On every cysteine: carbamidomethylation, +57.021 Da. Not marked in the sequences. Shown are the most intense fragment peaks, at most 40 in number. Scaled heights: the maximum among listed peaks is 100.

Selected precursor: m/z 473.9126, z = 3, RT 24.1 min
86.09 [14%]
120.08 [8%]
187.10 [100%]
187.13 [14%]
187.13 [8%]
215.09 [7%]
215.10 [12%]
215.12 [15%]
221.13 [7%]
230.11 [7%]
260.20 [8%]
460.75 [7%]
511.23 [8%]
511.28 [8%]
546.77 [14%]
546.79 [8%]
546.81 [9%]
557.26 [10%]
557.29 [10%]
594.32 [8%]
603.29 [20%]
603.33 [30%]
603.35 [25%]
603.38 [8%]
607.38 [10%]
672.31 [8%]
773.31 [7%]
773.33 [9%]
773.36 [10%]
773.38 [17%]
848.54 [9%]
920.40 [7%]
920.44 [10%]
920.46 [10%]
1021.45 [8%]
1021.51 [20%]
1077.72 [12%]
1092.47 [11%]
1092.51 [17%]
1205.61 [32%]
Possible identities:
#1 DVIATFTDHCIK - 99%
PTMs: only the fixed ones
Theoretical neutral mass: 1418.6864 Da
Error: +20.8 ppm
Explained intensity: 53%
Residues whose order the peaks leave open: D1-V2, H9-C10, I11-K12
Marked peaks:
imm L/I: 86.09
imm F: 120.08
a2+: 187.10
b2+: 215.10
y2+: 260.20
y8++: 511.23
y9++: 546.77
y4+: 557.29
y10-H2O++: 594.32
y10++: 603.29
y5+: 672.31
y6+: 773.36
y7+: 920.44
y8+: 1021.51
y9+: 1092.51
y10+: 1205.61

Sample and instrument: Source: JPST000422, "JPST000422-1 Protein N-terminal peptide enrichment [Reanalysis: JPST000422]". HEK293T lysate in PTS buffer, TrypN digestion, SDB StageTip desalting; SCX HPLC (BioIEX) KCl gradient at pH 2.6, 1-min fractions; C18 nanoLC-MS/MS on Orbitrap Fusion Lumos, HCD top10. The sample: run type: fraction series; organism: Homo sapiens; strain: HEK293T; material: cells; extract: TrypN digest, SCX salt gradient fractionation; fraction: SCX fraction 28. The peptides come from proteins digested with trypsin. For these measurements the instrument was Orbitrap Fusion Lumos.